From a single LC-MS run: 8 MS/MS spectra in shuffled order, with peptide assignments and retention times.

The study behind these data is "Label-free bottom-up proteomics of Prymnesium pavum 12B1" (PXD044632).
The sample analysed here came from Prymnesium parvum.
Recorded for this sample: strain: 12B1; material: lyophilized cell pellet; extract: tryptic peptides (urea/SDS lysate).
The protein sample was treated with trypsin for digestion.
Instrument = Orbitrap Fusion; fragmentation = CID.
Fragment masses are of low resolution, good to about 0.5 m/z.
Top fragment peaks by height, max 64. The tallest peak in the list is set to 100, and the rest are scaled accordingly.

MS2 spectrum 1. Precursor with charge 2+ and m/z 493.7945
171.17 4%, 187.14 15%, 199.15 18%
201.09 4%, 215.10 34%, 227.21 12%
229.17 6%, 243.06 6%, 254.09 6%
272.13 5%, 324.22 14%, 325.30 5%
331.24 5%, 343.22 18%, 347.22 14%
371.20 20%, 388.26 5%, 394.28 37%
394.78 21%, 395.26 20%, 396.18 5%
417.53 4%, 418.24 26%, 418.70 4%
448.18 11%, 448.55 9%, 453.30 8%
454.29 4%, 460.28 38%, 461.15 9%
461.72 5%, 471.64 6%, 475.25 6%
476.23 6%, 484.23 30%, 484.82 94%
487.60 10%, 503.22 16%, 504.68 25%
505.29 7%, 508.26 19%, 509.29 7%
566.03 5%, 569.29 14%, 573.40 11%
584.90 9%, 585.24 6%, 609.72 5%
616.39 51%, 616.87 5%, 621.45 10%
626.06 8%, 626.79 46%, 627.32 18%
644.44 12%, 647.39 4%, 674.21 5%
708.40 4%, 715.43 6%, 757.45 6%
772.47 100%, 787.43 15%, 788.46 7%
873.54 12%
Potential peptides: {"LTGVLDALGK": 0.99}
Assigned peaks: 187.14 = a2+, 215.10 = b2+, 254.09 = b3-H2O+, 272.13 = b3+, 343.22 = a4+, 371.20 = b4+, 388.26 = y4+, 484.23 = b5+, 484.82 = precursor-H2O++, 503.22 = y5+, 616.39 = y6+, 715.43 = y7+, 772.47 = y8+, 873.54 = y9+
Recorded at 79.2 min

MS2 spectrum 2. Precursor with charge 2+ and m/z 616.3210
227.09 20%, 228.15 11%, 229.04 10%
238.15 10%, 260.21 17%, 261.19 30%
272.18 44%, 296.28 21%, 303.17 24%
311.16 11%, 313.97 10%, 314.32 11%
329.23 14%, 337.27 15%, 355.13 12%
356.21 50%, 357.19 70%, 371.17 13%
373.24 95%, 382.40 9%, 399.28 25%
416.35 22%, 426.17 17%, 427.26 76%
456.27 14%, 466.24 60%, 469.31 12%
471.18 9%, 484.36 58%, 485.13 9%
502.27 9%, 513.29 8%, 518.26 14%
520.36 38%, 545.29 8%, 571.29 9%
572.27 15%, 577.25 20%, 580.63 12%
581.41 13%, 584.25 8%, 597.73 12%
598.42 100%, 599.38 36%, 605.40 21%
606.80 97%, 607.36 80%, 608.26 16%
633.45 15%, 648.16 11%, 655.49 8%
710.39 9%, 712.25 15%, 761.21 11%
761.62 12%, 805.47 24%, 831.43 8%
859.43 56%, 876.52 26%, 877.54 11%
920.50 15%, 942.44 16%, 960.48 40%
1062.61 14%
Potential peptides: {"AAAEQQLFTPR": 0.99}
Assigned peaks: 272.18 = y2+, 356.21 = y3-NH3+, 373.24 = y3+, 471.18 = b5+, 502.27 = y4-H2O+, 520.36 = y4+, 545.29 = y9++, 607.36 = precursor-H2O++, 633.45 = y5+, 831.43 = a8+, 859.43 = b8+, 942.44 = b9-H2O+, 960.48 = b9+
Recorded at 57.2 min

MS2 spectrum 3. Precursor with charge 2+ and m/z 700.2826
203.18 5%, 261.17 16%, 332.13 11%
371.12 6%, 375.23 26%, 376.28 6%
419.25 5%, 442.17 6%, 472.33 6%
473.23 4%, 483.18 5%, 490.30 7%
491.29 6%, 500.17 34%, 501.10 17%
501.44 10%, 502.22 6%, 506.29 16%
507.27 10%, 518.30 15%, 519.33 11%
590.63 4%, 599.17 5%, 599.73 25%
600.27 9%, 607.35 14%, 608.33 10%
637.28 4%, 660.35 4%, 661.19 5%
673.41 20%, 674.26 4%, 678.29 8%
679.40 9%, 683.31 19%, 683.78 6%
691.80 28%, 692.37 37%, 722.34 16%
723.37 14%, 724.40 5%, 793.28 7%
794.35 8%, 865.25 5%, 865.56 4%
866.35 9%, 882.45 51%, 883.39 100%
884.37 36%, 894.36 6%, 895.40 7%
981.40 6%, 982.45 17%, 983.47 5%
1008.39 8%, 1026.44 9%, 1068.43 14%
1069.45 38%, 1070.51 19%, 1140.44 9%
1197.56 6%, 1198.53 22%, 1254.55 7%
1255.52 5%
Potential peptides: {"AMESVC[Carbamidomethyl]DTMNNK": 0.99}
Assigned peaks: 203.18 = b2+, 261.17 = y2+, 332.13 = b3+, 375.23 = y3+, 376.28 = y3+ isotope, 419.25 = b4+, 490.30 = a5+, 500.17 = b5-H2O+, 506.29 = y4+, 518.30 = b5+, 599.73 = y10++, 607.35 = y5+, 660.35 = b6-H2O+, 678.29 = b6+, 722.34 = y6+, 793.28 = b7+, 865.25 = y7-NH3+, 866.35 = a8+, 882.45 = y7+, 894.36 = b8+, 981.40 = y8+, 1008.39 = b9-NH3+, 1068.43 = y9+, 1197.56 = y10+
Recorded at 42.4 min

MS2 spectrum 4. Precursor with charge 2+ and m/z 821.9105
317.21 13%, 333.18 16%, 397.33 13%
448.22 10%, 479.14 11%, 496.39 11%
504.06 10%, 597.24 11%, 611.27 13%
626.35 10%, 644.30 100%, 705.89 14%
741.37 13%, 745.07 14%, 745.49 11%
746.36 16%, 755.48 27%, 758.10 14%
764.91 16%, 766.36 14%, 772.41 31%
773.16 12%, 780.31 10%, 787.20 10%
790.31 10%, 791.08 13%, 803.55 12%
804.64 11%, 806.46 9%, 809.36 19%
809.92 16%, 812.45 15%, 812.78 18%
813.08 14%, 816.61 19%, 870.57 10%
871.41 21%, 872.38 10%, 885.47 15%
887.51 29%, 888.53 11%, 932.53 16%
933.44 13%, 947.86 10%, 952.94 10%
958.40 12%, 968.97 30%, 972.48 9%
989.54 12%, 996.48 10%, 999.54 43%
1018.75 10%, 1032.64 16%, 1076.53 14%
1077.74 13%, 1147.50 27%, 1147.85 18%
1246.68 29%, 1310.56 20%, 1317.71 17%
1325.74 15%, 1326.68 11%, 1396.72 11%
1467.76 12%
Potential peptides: {"NPNAVDFLQPVDWK": 0.99}
Assigned peaks: 333.18 = y2+, 448.22 = y3+, 479.14 = b5-NH3+, 611.27 = b6+, 626.35 = y5-H2O+, 644.30 = y5+, 741.37 = b7-NH3+, 764.91 = y13++, 772.41 = y6+, 812.78 = precursor-H2O++, 871.41 = b8+, 872.38 = b8+ isotope, 885.47 = y7+, 999.54 = b9+, 1032.64 = y8+, 1147.50 = y9+, 1246.68 = y10+, 1310.56 = b12+, 1317.71 = y11+
Recorded at 105.2 min

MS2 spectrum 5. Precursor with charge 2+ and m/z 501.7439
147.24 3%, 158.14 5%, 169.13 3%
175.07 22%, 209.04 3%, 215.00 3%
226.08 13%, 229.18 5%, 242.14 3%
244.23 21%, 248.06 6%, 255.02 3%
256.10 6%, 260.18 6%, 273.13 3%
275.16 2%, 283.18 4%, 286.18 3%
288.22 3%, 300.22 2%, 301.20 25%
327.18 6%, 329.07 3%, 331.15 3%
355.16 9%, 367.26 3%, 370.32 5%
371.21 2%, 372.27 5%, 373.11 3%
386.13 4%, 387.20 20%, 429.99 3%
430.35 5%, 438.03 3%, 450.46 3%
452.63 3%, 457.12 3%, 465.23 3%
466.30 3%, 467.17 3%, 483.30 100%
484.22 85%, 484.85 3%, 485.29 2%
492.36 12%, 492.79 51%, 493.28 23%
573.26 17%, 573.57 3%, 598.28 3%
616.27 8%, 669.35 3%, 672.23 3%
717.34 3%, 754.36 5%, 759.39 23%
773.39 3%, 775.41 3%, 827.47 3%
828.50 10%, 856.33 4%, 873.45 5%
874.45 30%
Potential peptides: {"KDSVGEPDR": 0.99}
Assigned peaks: 158.14 = y1-NH3+, 175.07 = y1+, 226.08 = b2-H2O+, 244.23 = b2+, 273.13 = y2-NH3+, 331.15 = b3+, 387.20 = y3+, 430.35 = b4+, 492.79 = precursor-H2O++, 573.26 = y5+, 598.28 = b6-H2O+, 616.27 = b6+, 759.39 = y7+, 828.50 = b8+, 856.33 = y8-H2O+, 874.45 = y8+
Recorded at 5.5 min

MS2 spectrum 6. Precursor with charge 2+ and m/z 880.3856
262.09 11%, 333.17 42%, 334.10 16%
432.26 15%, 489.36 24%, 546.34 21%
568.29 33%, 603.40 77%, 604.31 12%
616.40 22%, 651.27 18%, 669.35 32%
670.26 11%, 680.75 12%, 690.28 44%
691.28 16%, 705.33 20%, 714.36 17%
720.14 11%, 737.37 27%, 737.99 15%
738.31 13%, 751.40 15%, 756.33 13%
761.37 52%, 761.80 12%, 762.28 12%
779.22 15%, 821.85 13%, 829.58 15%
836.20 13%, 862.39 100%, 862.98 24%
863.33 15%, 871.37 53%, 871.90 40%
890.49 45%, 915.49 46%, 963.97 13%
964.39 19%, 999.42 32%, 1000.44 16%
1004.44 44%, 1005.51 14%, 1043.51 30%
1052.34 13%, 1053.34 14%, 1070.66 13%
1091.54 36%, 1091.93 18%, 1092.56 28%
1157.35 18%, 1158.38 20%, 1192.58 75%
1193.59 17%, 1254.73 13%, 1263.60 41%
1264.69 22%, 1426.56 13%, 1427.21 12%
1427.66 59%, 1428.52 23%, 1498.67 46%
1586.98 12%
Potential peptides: {"AMMYATSNEASGGGVASR": 0.99}
Assigned peaks: 262.09 = y2+, 333.17 = y3+, 432.26 = y4+, 489.36 = y5+, 546.34 = y6+, 568.29 = b5+, 603.40 = y7+, 604.31 = y7+ isotope, 651.27 = b6-H2O+, 669.35 = b6+, 670.26 = b6+ isotope, 690.28 = y8+, 691.28 = y8+ isotope, 756.33 = b7+, 761.37 = y9+, 871.37 = precursor-H2O++, 890.49 = y10+, 999.42 = b9+, 1000.44 = b9+ isotope, 1004.44 = y11+, 1005.51 = y11+ isotope, 1053.34 = b10-NH3+, 1091.54 = y12+, 1157.35 = b11+, 1192.58 = y13+, 1193.59 = y13+ isotope, 1263.60 = y14+, 1264.69 = y14+ isotope, 1426.56 = y15+, 1427.66 = b15+, 1428.52 = b15+ isotope, 1498.67 = b16+
Recorded at 50.7 min

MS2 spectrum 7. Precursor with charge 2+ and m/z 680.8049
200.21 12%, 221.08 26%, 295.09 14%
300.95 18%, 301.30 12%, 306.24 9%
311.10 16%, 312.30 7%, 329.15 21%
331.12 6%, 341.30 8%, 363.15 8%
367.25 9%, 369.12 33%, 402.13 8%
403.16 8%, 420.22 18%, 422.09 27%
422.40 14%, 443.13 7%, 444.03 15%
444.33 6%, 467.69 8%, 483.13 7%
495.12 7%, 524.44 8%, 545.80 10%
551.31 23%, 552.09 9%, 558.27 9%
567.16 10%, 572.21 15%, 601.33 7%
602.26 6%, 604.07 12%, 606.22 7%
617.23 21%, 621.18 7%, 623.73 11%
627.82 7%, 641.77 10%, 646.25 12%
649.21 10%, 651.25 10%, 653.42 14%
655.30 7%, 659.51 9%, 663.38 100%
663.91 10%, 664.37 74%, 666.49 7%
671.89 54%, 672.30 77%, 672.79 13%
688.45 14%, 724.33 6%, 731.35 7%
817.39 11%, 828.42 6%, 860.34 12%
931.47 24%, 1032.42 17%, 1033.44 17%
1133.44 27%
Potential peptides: {"NLTTNEHMNMR": 0.99}
Assigned peaks: 200.21 = a2+, 301.30 = a3+, 306.24 = y2+, 311.10 = b3-H2O+, 329.15 = b3+, 402.13 = y3-H2O+ or a4+, 403.16 = y3-NH3+, 420.22 = y3+, 551.31 = y4+, 623.73 = y10++, 655.30 = b6-H2O+, 671.89 = precursor-H2O++, 688.45 = y5+, 817.39 = y6+, 931.47 = y7+, 1032.42 = y8+, 1133.44 = y9+
Recorded at 32.9 min

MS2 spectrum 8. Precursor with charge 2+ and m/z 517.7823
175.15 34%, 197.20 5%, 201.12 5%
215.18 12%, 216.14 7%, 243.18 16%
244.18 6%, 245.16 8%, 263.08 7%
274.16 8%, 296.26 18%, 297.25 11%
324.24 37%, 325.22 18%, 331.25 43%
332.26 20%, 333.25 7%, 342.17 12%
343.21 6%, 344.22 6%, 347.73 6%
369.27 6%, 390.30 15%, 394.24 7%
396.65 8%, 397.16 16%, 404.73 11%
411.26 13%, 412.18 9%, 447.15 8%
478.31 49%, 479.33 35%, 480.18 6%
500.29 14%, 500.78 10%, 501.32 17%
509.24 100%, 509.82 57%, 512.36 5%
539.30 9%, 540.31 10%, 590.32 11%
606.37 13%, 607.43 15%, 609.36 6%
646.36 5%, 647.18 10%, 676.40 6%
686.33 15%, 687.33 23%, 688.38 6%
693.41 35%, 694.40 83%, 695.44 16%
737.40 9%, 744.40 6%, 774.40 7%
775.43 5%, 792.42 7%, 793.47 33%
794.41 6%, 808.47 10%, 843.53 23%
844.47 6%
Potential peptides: {"ELVSQFGVR": 0.99}
Assigned peaks: 175.15 = y1+, 215.18 = a2+, 243.18 = b2+, 274.16 = y2+, 324.24 = b3-H2O+, 331.25 = y3+, 342.17 = b3+, 396.65 = y7++, 411.26 = b4-H2O+, 478.31 = y4+, 509.24 = precursor-H2O++, 539.30 = b5-H2O+, 540.31 = b5-NH3+, 606.37 = y5+, 686.33 = b6-H2O+, 687.33 = b6-NH3+, 688.38 = b6-NH3+ isotope, 693.41 = y6+, 744.40 = b7-NH3+, 774.40 = y7-H2O+, 792.42 = y7+, 843.53 = b8-NH3+, 844.47 = b8-NH3+ isotope
Recorded at 65.2 min